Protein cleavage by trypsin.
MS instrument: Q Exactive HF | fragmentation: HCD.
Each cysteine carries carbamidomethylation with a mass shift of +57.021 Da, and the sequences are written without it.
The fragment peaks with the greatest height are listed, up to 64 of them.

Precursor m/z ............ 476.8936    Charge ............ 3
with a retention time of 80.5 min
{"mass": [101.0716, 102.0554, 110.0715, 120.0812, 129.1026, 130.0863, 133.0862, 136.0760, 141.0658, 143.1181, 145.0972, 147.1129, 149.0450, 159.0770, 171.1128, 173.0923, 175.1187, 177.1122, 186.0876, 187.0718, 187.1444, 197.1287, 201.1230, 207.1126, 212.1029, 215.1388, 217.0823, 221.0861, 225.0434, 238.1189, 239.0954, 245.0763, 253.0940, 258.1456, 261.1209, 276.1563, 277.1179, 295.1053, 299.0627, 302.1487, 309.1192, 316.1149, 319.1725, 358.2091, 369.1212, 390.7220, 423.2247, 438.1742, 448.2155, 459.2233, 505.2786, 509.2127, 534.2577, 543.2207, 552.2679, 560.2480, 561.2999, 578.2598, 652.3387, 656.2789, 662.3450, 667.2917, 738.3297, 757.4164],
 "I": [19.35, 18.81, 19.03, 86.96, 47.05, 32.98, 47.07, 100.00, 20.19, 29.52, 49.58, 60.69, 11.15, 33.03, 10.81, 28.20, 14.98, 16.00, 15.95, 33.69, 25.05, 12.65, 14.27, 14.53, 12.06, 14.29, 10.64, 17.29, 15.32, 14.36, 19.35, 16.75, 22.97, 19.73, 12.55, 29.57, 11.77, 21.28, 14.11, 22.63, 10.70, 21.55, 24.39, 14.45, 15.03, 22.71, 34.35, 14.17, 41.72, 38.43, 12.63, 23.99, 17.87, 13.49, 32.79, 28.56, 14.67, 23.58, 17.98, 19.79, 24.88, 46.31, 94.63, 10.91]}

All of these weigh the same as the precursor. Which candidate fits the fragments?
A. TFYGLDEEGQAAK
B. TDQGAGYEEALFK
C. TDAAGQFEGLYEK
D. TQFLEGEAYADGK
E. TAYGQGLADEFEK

E, namely TAYGQGLADEFEK.

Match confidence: 0.99
Fragment matches:
101.07: imm. Q
102.06: imm. E
120.08: imm. F
129.10: y1-H2O+
130.09: y1-NH3+
136.08: imm. Y
143.12: GL-CO internal
145.10: a2+
147.11: y1+
159.08: AD-CO internal
171.11: GL internal
173.09: b2+
186.09: GQ internal
187.07: AD internal
217.08: DE-CO internal
245.08: DE internal
258.15: y2-H2O+
276.16: y2+
277.12: EF internal
316.11: ADE internal
423.22: y3+
534.26: y4-H2O+
552.27: y4+
560.25: b6-H2O+
578.26: b6+
667.29: y5+
738.33: y6+
Probable co-eluting peptide: DHGQAFLTLESGR (3+, m/z 477.57): y1+ 175.12, b2+ 253.09, y3+ 319.17, b4+ 438.17, y4+ 448.22, b5+ 509.21, y5+ 561.30, b6+ 656.28, y6+ 662.35